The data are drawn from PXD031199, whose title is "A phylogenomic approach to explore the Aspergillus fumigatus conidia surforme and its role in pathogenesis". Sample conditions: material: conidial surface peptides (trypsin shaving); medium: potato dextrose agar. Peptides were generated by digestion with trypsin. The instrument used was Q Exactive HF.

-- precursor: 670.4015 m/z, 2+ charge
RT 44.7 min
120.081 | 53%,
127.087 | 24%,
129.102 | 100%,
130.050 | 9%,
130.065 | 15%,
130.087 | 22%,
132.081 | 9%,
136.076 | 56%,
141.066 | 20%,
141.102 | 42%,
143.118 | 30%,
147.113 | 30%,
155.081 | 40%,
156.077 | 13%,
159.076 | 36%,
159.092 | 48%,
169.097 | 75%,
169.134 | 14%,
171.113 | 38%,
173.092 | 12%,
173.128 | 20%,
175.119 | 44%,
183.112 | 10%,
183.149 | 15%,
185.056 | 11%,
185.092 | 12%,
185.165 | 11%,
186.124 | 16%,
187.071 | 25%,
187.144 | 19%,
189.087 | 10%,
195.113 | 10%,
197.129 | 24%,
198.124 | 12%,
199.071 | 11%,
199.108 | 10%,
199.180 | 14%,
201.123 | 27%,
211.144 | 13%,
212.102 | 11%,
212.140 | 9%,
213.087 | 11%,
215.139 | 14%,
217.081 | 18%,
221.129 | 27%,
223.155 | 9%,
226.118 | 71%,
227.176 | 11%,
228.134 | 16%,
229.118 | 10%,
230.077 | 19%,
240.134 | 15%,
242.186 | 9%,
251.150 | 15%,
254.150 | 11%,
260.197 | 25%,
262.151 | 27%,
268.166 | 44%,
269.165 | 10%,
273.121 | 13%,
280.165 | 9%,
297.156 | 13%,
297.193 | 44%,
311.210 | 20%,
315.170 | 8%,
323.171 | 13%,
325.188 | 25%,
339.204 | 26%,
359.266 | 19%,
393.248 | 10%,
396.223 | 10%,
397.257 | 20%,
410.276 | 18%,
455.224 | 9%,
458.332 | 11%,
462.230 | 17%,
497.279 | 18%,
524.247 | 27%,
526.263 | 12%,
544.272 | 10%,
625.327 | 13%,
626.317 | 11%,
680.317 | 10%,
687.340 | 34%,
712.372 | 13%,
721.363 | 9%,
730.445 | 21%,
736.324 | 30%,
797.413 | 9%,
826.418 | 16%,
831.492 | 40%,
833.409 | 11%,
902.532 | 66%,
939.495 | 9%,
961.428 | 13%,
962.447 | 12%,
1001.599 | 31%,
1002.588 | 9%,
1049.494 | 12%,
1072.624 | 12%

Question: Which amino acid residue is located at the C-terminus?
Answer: K = lysine.

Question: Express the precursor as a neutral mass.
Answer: 1338.788 Da; that is (m/z − 1.00728) times 2.

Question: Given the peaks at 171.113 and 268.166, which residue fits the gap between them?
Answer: Peak-to-peak difference 97.053; matches proline (P), residue mass 97.053.

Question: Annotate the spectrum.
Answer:
mz,ion
147.113,y1 +K
260.197,y2 +L
359.266,y3 +V
458.332,y4 +V
730.445,y7 +GNT
831.492,y8 +T
902.532,y9 +A
1001.599,y10 +V
1072.624,y11 +A
171.113,b2 +IG
268.166,b3 +P
339.204,b4 +A
129.102,y1-18
130.087,y1-17
242.186,y2-18
143.118,a2
311.210,a4

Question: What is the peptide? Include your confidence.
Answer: IGPAVATGNTVVLK
Conf.: 0.99
Other possibilities: -

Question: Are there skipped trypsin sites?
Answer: None present.

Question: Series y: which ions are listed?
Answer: y1, y2, y3, y4, y7, y8, y9, y10 and y11.